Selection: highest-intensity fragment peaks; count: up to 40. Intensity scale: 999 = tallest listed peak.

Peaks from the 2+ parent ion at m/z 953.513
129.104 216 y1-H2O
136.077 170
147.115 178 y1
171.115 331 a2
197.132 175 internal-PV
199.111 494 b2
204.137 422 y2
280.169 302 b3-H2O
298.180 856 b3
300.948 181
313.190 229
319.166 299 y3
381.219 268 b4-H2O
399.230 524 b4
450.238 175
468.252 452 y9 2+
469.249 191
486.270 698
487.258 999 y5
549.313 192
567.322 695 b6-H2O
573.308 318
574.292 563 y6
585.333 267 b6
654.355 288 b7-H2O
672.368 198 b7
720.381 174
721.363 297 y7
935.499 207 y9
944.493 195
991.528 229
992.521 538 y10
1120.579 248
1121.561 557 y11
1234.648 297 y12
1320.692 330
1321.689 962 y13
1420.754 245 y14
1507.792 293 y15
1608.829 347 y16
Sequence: TPVTSVSIEGTLFSPAN[+0.9840]GK
Reliability: 0.99
Monoisotopic mass: 1904.9731 Da
Matched intensity: 77%
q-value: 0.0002
Source protein: PTS glucose transporter subunit IIA (RAK27_01580, A0AAW9JYC2)
Species: Carnobacterium maltaromaticum
Measured neutral mass: 1905.011 Da
Order not fixed by the main ion series: T1-P2, T11-L12, P15-A16

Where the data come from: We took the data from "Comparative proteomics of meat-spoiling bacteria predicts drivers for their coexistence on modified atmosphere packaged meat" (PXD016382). Sample conditions: material: bacterial cells; medium: meat simulation medium; time: exponential growth phase. The sample was digested using trypsin. The spectra come from Q Exactive HF-X, and fragmentation was by HCD.